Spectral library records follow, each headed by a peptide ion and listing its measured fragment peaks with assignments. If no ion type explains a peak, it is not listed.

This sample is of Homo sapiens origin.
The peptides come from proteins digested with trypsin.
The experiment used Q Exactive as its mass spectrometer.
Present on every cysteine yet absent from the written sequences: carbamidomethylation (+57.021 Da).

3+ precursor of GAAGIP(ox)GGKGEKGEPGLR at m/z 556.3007
127.087;3.4 = PG-CO internal
129.066;14.7 = b2
143.081;3.6 = AA internal
155.081;7.8 = PG internal
171.076;7.1 = P(ox)G internal
175.119;6.2 = y1
186.124;4.0 = GK internal
200.103;5.5 = b3
228.097;3.6 = P(ox)GG internal
229.129;5.3 = a4
257.124;18.3 = b4
268.164;4.2 = PGL internal
342.213;13.4 = a5
356.194;7.0 = P(ox)GGK internal
370.212;3.5 = b5
442.277;14.2 = y4
535.797;2.5 = y10²⁺
542.258;3.8 = P(ox)GGKGE internal
564.316;4.6 = y11²⁺
592.824;6.0 = y12²⁺
628.341;9.7 = y6
640.341;7.1 = y13-H2O²⁺
649.346;100.0 = y13²⁺
705.890;2.2 = y14²⁺
706.392;3.0 = y14²⁺+i
734.398;5.3 = y15²⁺
756.439;5.4 = y7
769.914;5.3 = y16²⁺
942.499;12.9 = y9
Conf.: probable